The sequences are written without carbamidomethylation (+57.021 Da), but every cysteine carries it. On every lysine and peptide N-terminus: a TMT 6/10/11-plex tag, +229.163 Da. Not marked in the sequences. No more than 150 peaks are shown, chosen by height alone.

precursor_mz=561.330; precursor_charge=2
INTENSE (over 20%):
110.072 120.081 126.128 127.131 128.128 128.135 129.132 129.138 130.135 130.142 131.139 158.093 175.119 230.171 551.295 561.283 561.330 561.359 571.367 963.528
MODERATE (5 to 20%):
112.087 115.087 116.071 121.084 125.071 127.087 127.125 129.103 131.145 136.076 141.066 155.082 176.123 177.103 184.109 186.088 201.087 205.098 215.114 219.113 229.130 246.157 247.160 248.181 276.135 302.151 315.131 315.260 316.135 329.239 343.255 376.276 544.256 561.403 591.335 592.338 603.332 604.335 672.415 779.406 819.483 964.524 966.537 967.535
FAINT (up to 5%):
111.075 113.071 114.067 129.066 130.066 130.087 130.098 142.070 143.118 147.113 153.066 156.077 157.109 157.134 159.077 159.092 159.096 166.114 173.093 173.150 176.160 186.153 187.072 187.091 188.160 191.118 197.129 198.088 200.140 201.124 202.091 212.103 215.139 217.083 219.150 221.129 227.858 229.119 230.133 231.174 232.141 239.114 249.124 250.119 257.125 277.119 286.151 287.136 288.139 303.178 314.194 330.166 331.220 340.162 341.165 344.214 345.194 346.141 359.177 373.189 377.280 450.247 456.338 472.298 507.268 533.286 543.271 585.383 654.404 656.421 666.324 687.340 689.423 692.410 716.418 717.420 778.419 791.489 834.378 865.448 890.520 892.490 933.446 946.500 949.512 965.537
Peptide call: LLDTFAGR
Estimated probability: 0.99
PTMs: only the fixed ones
Chemical formula: C48[13C]4H85N12[15N]O14
Intensity explained: 53%
Bond coverage: 7 of 7
Protein match: Histidine protein methyltransferase 1 homolog (Dmel\CG17219, Q9VQK8)
Protein positions: 243-250
Organism: Drosophila melanogaster
Neutral mass: 1120.645 Da
Peak assignments: 175.119 -> y1, 232.141 -> y2, 303.178 -> y3, 450.247 -> y4, 551.295 -> y5, 666.324 -> y6, 779.406 -> y7, 343.255 -> b1, 456.338 -> b2, 571.367 -> b3, 672.415 -> b4, 819.483 -> b5, 890.520 -> b6, 157.109 -> y1-H2O, 158.093 -> y1-NH3, 215.114 -> y2-NH3, 286.151 -> y3-NH3, 533.286 -> y5-H2O, 654.404 -> b4-H2O, 315.260 -> a1, 791.489 -> a5, 561.330 -> prec^2, 276.135 -> internal-FAG, 330.166 -> internal-LDT, 112.087 -> imm R-NH3, 120.081 -> imm F, 230.171 -> whole tag, 126.128 -> reporter, 127.125 -> reporter, 127.131 -> reporter, 128.128 -> reporter, 128.135 -> reporter, 129.132 -> reporter, 129.138 -> reporter, 130.135 -> reporter, 130.142 -> reporter, 131.139 -> reporter, 131.145 -> reporter, 121.084 -> imm F iso1, 159.096 -> y1-NH3 iso1, 176.123 -> y1 iso1, 231.174 -> whole tag iso1

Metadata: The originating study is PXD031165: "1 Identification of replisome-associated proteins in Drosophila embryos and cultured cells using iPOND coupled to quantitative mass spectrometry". The sample material stems from Drosophila melanogaster. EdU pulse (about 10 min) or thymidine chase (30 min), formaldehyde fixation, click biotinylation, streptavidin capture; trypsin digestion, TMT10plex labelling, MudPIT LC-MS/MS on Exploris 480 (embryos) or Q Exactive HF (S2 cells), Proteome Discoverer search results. Experimental condition: extract: iPOND streptavidin pull-down of EdU-labelled nascent chromatin; multiplexed conditions: EdU pulse and thymidine chase replicates. enzyme=trypsin. The peptide ions were fragmented by HCD.